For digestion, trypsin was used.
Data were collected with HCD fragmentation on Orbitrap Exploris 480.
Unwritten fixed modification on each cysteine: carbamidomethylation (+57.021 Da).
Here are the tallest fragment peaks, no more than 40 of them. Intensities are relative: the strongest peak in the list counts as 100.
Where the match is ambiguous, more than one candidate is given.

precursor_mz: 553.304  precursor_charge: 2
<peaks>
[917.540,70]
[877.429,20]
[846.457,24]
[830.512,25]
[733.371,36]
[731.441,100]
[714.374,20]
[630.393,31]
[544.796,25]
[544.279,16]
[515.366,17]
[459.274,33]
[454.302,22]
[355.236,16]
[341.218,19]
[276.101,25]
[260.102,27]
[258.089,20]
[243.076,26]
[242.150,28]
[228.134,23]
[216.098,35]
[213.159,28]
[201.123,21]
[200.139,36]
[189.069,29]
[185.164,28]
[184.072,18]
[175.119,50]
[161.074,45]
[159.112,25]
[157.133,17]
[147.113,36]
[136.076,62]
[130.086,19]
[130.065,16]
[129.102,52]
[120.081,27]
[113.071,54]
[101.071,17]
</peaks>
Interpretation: GMSVTDVLKR
Est. probability: 0.99
Theoretical neutral mass: 1104.5961 Da
Explained intensity: 38%
Bonds covered: 6 of 9
Measured neutral mass: 1104.593 Da
Residues whose order the peaks leave open: G1-M2, V7-K9
Assigned peaks:
<peaks>
[917.540,70] <y8>
[877.429,20] <?>
[846.457,24] <?>
[830.512,25] <y7>
[733.371,36] <?>
[731.441,100] <y6>
[714.374,20] <?>
[630.393,31] <y5>
[544.796,25] <parent-17(2+)>
[544.279,16] <?>
[515.366,17] <y4>
[459.274,33] <y8(2+)>
[454.302,22] <?>
[355.236,16] <?>
[341.218,19] <?>
[276.101,25] <b3>
[260.102,27] <?>
[258.089,20] <b3-18>
[243.076,26] <?>
[242.150,28] <?>
[228.134,23] <?>
[216.098,35] <?>
[213.159,28] <?>
[201.123,21] <?>
[200.139,36] <?>
[189.069,29] <b2>
[185.164,28] <?>
[184.072,18] <?>
[175.119,50] <y1>
[161.074,45] <a2>
[159.112,25] <?>
[157.133,17] <?>
[147.113,36] <?>
[136.076,62] <?>
[130.086,19] <?>
[130.065,16] <?>
[129.102,52] <?>
[120.081,27] <?>
[113.071,54] <?>
[101.071,17] <?>
</peaks>